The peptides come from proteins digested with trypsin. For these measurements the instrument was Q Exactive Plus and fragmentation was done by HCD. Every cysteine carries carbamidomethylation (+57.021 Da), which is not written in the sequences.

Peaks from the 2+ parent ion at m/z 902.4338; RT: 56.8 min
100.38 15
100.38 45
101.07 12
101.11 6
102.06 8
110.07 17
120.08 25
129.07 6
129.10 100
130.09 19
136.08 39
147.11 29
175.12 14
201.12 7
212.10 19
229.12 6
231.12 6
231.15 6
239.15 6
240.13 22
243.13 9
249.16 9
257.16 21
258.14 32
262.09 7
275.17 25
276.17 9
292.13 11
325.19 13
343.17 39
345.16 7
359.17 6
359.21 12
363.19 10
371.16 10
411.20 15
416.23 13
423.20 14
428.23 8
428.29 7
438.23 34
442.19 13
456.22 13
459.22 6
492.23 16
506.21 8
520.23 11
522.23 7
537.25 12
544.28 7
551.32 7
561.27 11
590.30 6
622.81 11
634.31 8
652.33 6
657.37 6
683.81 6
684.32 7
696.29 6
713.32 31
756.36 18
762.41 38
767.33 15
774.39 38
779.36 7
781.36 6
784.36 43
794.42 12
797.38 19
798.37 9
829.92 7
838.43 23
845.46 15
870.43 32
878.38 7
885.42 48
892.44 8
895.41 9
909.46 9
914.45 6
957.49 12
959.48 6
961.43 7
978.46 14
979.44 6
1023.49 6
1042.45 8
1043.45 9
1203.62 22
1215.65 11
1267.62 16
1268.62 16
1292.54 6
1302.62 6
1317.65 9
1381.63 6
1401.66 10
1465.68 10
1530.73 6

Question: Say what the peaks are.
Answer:
147.11: y1 +K
275.17: y2 +Q
438.23: y3 +Y
551.32: y4 +L
762.41: y6 +PN
909.46: y7 +M[Oxidation]
1023.49: y8 +N
1267.62: y10 +PF
276.17: b2 +KF
423.20: b3 +M[Oxidation]
537.25: b4 +N
781.36: b6 +PF
895.41: b7 +N
1042.45: b8 +M[Oxidation]
683.81: b11^2 +PNL
129.10: y1-18
130.09: y1-17
257.16: y2-18
258.14: y2-17
892.44: y7-17
1203.62: y10-64
359.21: b3-64
520.23: b4-17
878.38: b7-17
978.46: b8-64
1465.68: b12-64
101.11: a1
870.43: precursor-64^2
325.19: internal-PNL
359.17: internal-NPF
506.21: internal-FM[Oxidation]NP
101.07: imm. Q
120.08: imm. F
136.08: imm. Y
684.32: b11^2+i
1043.45: b8+i
1268.62: y10+i

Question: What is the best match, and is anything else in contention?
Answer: KFM[Oxidation]NPFNM[Oxidation]PNLYQK
Certainty: 0.99

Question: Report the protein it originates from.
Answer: Stress-induced-phosphoprotein 1 (STIP1, P31948), residues 123 to 136.

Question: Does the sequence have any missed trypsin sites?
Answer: After K1; 1 in total.

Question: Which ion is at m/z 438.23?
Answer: The peak at m/z 438.23 is assigned to y3, which represents the last 3 residues (YQK), charge 1+.